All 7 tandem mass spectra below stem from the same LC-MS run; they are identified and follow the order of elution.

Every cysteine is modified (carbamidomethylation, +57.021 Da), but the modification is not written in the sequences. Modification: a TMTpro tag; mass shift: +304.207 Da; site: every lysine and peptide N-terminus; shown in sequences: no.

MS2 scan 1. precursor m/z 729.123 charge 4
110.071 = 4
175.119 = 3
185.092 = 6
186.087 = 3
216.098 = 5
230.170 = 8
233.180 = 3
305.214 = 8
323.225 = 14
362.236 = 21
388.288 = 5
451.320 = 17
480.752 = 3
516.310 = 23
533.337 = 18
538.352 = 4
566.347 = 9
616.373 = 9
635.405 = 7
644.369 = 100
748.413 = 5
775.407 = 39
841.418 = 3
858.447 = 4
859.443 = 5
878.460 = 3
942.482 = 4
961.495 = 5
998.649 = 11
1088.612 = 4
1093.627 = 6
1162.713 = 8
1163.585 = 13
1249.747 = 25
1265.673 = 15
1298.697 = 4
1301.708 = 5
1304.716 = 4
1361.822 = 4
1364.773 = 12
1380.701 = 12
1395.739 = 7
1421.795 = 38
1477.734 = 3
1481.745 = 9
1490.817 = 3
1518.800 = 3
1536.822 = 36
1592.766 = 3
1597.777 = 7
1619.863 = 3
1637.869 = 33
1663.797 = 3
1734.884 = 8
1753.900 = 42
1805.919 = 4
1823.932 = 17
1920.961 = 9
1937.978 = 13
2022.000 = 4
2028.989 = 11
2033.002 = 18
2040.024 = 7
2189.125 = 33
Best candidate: GPGQMTTNADTDGDSYKDK
ID confidence: highly likely, 90%
Elemental formula: C104[13C]21H200N26[15N]6O44S
Fragment assignments:
| m/z | ion |
|---|---|
| 644.369 | b4+ |
| 775.407 | b5+ |
| 516.310 | b3+ |
| 362.236 | b1+ |
| 451.320 | y1+ |
| 998.649 | y3+ |
| 616.373 | a4+ |
| 566.347 | y2+ |
| 305.214 | tag ion |
| 858.447 | b6-H2O+ |
| 1805.919 | y11-NH3+ |
| 1518.800 | y8-NH3+ |

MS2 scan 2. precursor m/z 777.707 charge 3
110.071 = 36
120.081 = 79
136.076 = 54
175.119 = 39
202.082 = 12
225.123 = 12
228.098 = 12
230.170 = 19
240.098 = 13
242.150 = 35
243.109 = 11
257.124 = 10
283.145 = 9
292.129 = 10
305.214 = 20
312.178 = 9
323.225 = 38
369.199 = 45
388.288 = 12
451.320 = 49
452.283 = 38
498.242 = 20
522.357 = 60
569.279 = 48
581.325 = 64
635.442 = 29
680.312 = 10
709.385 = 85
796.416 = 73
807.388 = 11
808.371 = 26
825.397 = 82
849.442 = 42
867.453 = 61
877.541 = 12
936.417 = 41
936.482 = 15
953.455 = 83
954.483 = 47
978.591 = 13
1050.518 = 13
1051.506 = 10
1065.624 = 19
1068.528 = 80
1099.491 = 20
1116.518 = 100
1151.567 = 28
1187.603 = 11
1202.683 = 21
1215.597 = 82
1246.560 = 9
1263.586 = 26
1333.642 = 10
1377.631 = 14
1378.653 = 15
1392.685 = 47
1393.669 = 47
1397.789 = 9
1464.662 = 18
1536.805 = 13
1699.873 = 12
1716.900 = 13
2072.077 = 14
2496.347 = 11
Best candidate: FEQSASNFYQQQAEGHR
ID confidence: almost certain, 99%
Elemental formula: C95[13C]7H148N28[15N]2O33
Fragment assignments:
| m/z | ion |
|---|---|
| 1116.518 | y9+ |
| 709.385 | b3+ |
| 953.455 | y8+ |
| 1215.597 | b8+ |
| 825.397 | y7+ |
| 1068.528 | b7+ |
| 120.081 | immonium F |
| 796.416 | b4+ |
| 581.325 | b2+ |
| 867.453 | b5+ |
| 136.076 | immonium Y |
| 569.279 | y5+ |
| 954.483 | b6+ |
| 369.199 | y3+ |
| 849.442 | b5-H2O+ |
| 175.119 | y1+ |
| 452.283 | b1+ |
| 110.071 | immonium H |
| 808.371 | y7-NH3+ |
| 1263.586 | y10+ |
| 1099.491 | y9-NH3+ |
| 305.214 | tag ion |
| 498.242 | y4+ |
| 1464.662 | y12+ |
| 936.482 | b6-H2O+ |
| 1378.653 | b9+ |
| 1377.631 | y11+ |
| 1050.518 | b7-H2O+ |
| 202.082 | int SN |
| 807.388 | y7-H2O+ |
| 1187.603 | a8+ |
| 257.124 | int QQ |
| 292.129 | int YQ |
| 680.312 | y6-NH3+ |
| 1051.506 | b7-NH3+ |
| 1246.560 | y10-NH3+ |
| 312.178 | y2+ |

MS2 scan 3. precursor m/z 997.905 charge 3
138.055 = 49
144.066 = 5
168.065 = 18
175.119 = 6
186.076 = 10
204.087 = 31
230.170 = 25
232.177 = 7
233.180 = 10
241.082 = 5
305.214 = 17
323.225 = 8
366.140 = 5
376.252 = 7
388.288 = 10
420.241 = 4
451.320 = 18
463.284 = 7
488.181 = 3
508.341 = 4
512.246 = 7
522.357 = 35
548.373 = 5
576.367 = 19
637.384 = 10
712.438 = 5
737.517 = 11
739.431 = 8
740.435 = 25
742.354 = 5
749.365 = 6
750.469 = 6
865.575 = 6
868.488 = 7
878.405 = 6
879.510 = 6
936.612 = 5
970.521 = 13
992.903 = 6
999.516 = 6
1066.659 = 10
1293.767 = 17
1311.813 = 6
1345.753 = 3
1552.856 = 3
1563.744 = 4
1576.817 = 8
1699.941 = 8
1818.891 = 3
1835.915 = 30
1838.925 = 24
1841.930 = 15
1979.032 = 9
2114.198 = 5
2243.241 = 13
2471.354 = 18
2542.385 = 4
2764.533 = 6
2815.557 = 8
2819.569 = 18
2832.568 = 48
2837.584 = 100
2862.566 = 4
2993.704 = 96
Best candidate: KQAELDEEEKEIDAK
ID confidence: highly likely, 90%
Elemental formula: C106[13C]28H223N23[15N]8O43
Fragment assignments:
| m/z | ion |
|---|---|
| 522.357 | y2+ |
| 451.320 | y1+ |
| 1293.767 | b6+ |
| 305.214 | tag ion |
| 737.517 | b1+ |
| 637.384 | y3+ |
| 1311.813 | y6+ |
| 865.575 | b2+ |
| 750.469 | y4+ |
| 879.510 | y5+ |
| 936.612 | b3+ |

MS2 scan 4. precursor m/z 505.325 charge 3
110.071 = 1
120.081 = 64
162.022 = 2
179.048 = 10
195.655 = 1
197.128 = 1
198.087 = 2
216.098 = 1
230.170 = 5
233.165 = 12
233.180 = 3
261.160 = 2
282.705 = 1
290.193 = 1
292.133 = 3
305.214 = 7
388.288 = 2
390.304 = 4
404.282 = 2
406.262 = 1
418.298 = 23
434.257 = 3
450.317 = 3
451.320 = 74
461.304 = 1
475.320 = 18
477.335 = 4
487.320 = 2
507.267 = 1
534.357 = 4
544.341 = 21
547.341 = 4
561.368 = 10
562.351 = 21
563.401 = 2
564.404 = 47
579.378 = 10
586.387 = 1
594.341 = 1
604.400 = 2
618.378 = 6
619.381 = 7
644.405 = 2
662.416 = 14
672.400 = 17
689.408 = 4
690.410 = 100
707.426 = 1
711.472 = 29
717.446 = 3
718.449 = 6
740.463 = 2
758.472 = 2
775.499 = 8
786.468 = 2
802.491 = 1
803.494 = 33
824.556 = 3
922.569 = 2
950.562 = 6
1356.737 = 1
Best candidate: LGSQIFIK
ID confidence: almost certain, 99%
Elemental formula: C59[13C]14H122N12[15N]4O17
Fragment assignments:
| m/z | ion |
|---|---|
| 690.410 | b4+ |
| 451.320 | y1+ |
| 120.081 | immonium F |
| 564.404 | y2+ |
| 803.494 | b5+ |
| 711.472 | y3+ |
| 418.298 | b1+ |
| 544.341 | b3-H2O+ |
| 562.351 | b3+ |
| 475.320 | b2+ |
| 672.400 | b4-H2O+ |
| 662.416 | a4+ |
| 233.165 | int IF-CO |
| 775.499 | a5+ |
| 305.214 | tag ion |
| 950.562 | b6+ |
| 534.357 | a3+ |
| 390.304 | a1+ |
| 824.556 | y4+ |
| 198.087 | int SQ-H2O |
| 261.160 | int IF |
| 786.468 | b5-NH3+ |
| 922.569 | a6+ |
| 282.705 | y2++ |
| 216.098 | int SQ |

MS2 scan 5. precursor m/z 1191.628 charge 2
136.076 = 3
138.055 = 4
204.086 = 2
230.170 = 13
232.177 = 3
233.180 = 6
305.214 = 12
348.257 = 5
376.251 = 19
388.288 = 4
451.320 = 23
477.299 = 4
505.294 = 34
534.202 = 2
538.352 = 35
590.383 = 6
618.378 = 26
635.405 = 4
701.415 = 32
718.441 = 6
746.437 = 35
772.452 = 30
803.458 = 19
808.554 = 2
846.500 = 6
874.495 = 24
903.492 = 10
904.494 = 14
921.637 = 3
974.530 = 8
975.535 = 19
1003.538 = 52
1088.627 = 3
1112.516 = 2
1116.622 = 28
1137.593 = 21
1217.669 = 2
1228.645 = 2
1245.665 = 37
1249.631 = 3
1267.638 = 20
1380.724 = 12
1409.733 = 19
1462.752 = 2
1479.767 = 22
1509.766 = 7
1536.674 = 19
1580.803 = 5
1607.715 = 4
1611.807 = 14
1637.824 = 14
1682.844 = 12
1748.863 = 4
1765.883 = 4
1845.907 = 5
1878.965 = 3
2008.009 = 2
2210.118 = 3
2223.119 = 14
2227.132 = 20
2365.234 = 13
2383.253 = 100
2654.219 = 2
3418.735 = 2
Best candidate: AELQGAEIEYAMAYSK
ID confidence: almost certain, 99%
Elemental formula: C94[13C]14H170N20[15N]4O33S
Fragment assignments:
| m/z | ion |
|---|---|
| 1003.538 | b7+ |
| 1245.665 | b9+ |
| 746.437 | b4+ |
| 538.352 | y2+ |
| 505.294 | b2+ |
| 701.415 | y3+ |
| 772.452 | y4+ |
| 1116.622 | b8+ |
| 618.378 | b3+ |
| 874.495 | b6+ |
| 451.320 | y1+ |
| 1479.767 | b11+ |
| 1137.593 | y7+ |
| 376.251 | b1+ |
| 803.458 | b5+ |
| 305.214 | tag ion |
| 903.492 | y5+ |
| 974.530 | y6+ |
| 718.441 | a4+ |
| 590.383 | a3+ |
| 846.500 | a6+ |
| 348.257 | a1+ |
| 477.299 | a2+ |
| 1088.627 | a8+ |
| 136.076 | immonium Y |
| 1228.645 | b9-NH3+ |
| 1217.669 | a9+ |

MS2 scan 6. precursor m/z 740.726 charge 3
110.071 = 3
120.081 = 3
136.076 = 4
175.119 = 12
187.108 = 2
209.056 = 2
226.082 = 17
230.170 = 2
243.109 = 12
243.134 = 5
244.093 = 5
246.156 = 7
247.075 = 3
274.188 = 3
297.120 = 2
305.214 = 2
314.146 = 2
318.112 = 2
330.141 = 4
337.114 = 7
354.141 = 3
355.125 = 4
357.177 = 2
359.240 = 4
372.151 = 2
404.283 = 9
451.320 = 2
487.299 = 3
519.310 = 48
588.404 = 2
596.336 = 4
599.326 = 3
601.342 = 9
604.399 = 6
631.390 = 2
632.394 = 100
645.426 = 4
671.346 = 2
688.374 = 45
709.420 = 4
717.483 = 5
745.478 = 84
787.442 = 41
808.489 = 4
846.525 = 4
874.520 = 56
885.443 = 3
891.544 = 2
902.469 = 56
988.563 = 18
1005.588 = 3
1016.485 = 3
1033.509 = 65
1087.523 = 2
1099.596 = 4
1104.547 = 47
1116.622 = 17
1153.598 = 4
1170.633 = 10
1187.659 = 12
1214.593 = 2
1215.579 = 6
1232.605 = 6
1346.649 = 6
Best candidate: VDILENQAMDVSNQLAR
ID confidence: almost certain, 99%
Elemental formula: C87[13C]7H159N25[15N]2O32S
Fragment assignments:
| m/z | ion |
|---|---|
| 632.394 | b3+ |
| 745.478 | b4+ |
| 1033.509 | y9+ |
| 902.469 | y8+ |
| 874.520 | b5+ |
| 519.310 | b2+ |
| 1104.547 | y10+ |
| 688.374 | y6+ |
| 787.442 | y7+ |
| 988.563 | b6+ |
| 1116.622 | b7+ |
| 226.082 | int EN-H2O |
| 243.109 | int NQ |
| 1187.659 | b8+ |
| 175.119 | y1+ |
| 1170.633 | b8-NH3+ |
| 601.342 | y5+ |
| 404.283 | b1+ |
| 246.156 | y2+ |
| 1215.579 | y11-NH3+ |
| 1346.649 | y12+ |
| 1232.605 | y11+ |
| 604.399 | a3+ |
| 244.093 | int EN |
| 717.483 | a4+ |
| 243.134 | int LE |
| 359.240 | y3+ |
| 1099.596 | b7-NH3+ |
| 846.525 | a5+ |
| 330.141 | int SNQ |
| 487.299 | y4+ |
| 885.443 | y8-NH3+ |
| 1016.485 | y9-NH3+ |
| 354.141 | int ENQ-H2O |
| 247.075 | int MD |
| 314.146 | int NQA |
| 372.151 | int ENQ |
| 357.177 | int LEN |
| 1087.523 | y10-NH3+ |
| 305.214 | tag ion |
| 1214.593 | y11-H2O+ |
| 318.112 | int AMD |
| 187.108 | int VS |
| 671.346 | y6-NH3+ |

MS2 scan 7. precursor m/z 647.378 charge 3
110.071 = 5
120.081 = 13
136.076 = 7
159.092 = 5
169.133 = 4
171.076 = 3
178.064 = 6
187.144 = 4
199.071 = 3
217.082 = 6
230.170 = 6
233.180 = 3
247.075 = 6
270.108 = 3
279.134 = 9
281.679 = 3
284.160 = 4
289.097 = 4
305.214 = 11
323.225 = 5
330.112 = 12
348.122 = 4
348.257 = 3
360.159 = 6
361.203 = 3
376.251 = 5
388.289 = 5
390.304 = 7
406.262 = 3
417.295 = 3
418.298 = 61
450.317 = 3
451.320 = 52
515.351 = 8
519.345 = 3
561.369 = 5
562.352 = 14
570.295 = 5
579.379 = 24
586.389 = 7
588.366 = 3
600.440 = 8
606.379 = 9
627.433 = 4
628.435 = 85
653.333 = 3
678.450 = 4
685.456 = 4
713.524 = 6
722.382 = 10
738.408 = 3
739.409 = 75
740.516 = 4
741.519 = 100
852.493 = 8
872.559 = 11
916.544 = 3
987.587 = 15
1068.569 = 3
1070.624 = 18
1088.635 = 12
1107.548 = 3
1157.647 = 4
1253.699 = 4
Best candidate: LPLLMDTICQK
ID confidence: almost certain, 99%
Elemental formula: C74[13C]14H152N16[15N]4O23S2
Fragment assignments:
| m/z | ion |
|---|---|
| 741.519 | b4+ |
| 628.435 | b3+ |
| 739.409 | y3+ |
| 418.298 | b1+ |
| 451.320 | y1+ |
| 579.379 | y2+ |
| 1070.624 | b7-H2O+ |
| 987.587 | b6+ |
| 562.352 | y2-NH3+ |
| 330.112 | int MDT-H2O |
| 1088.635 | b7+ |
| 872.559 | b5+ |
| 305.214 | tag ion |
| 722.382 | y3-NH3+ |
| 515.351 | b2+ |
| 852.493 | y4+ |
| 600.440 | a3+ |
| 390.304 | a1+ |
| 713.524 | a4+ |
| 217.082 | int DT |
| 247.075 | int MD |
| 360.159 | int LMD |
| 570.295 | int PLLMD |
| 561.369 | y2-H2O+ |
| 348.122 | int MDT |
| 289.097 | int CQ |
| 199.071 | int DT-H2O |
| 281.679 | y2-NH3++ |
| 1068.569 | y6+ |

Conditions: The sample analysed here came from Rattus norvegicus. Sample details: material: hippocampus; time: young adult (8 weeks old at start); tmt mix: ethanol gavage and water gavage rats; fraction: 21. Digestion of the proteins employed trypsin. Which instrument? Q Exactive HF.